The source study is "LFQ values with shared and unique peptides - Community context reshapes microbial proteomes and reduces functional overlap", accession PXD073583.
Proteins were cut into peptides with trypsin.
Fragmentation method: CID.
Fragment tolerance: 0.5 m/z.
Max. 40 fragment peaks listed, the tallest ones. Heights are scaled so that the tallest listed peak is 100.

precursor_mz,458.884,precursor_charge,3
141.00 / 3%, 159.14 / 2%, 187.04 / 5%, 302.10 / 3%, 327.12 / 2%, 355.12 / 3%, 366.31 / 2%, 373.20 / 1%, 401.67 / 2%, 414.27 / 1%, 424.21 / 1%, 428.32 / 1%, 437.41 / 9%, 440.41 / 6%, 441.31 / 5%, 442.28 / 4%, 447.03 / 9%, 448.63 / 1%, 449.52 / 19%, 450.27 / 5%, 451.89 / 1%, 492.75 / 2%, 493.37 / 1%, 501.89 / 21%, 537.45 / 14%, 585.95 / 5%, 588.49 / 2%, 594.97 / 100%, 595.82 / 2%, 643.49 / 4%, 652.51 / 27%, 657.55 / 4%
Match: ADDAEAATEEKPK
P(correct): 0.99
Runners-up: nothing close
Matched intensity: 71% | Bond coverage: 6 of 12 | Protein: Trigger factor (tig, A0A1M6FL79) | Organism: Butyrivibrio fibrisolvens | Order not fixed by the main ion series: A7-K13
Peaks accounted for: 187.04 [b2], 302.10 [b3], 401.67 [y7²⁺], 437.41 [y8²⁺], 492.75 [y9-H2O²⁺], 501.89 [y9²⁺], 537.45 [y10²⁺], 585.95 [y11-H2O²⁺], 594.97 [y11²⁺], 652.51 [y12²⁺]